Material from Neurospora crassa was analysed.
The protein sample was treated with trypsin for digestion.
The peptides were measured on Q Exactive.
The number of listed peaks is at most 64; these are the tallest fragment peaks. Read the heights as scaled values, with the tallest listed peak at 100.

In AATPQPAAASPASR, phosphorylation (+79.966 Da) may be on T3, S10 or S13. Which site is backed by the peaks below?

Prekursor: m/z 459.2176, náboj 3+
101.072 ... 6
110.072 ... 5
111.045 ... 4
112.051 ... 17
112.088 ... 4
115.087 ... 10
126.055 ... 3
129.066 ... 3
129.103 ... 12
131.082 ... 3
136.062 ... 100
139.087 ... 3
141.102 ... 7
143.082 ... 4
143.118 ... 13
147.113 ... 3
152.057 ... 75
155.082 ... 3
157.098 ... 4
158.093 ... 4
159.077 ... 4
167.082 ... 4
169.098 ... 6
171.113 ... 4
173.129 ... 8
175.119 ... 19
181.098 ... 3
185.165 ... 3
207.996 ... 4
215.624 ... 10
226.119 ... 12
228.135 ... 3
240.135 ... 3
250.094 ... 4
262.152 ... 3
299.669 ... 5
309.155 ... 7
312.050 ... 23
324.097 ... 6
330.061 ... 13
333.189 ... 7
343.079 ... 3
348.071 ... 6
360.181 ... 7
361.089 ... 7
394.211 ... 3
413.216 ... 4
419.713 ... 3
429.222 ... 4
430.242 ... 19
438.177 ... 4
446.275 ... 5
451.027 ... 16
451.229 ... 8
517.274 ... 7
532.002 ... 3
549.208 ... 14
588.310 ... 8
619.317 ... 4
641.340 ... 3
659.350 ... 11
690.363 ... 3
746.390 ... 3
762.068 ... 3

The site is T3: AAT[+79.9663]PQPAAASPASR. Agreement with b(5) at 549.208, y(6) at 588.310 and y(7) at 659.350 is found for T3 but not for S10. With the modification on T3 there is a fit to y(4) at 430.242, b(5) at 549.208 and y(7) at 659.350; with it on S13 there is not.

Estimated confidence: 99%
Annotation:
| m/z | ion |
|---|---|
| 175.119 | y(1) |
| 430.242 | y(4) |
| 549.208 | b(5) |
| 226.119 | b(3)-H3PO4 |
| 659.350 | y(7) |
| 215.624 | y(4)^2 |
| 115.087 | a(2) |
| 451.229 | b(5)-H3PO4 |
| 588.310 | y(6) |
| 333.189 | y(3) |
| 517.274 | y(5) |
| 101.072 | imm. Q |
| 324.097 | b(3) |
| 413.216 | y(4)-NH3 |
| 143.082 | b(2) |
| 158.093 | y(1)-NH3 |
| 112.088 | imm. R-NH3 |
| 619.317 | b(7)-H3PO4 |
| 240.135 | internal PAA |
| 262.152 | y(2) |
| 690.363 | b(8)-H3PO4 |
| 394.211 | internal PQPA |
| 641.340 | y(7)-H2O |